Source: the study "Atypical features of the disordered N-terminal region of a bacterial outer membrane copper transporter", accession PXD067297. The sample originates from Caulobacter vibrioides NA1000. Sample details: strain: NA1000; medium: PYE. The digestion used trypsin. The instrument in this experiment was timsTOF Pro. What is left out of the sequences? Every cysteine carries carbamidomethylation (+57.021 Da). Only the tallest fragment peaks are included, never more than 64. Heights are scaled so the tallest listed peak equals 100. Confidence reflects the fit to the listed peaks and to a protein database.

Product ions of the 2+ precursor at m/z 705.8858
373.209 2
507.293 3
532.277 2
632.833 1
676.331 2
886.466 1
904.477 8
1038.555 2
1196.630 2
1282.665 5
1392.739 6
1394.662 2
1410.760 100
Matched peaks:
373.209 → y3
507.293 → b4
632.833 → b11++
886.466 → y8-H2O
904.477 → y8
1038.555 → b9
1282.665 → y11
1410.760 → prec
Likeliest peptide: KSYKPYLGTPEK (90%)
Modifications: none; Molecular formula: C66H103N15O19; Calculated mass: 1409.7555 Da; Error: +1.1 ppm; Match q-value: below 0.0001; Taxon: Caulobacter vibrioides; Observed mass: 1409.757 Da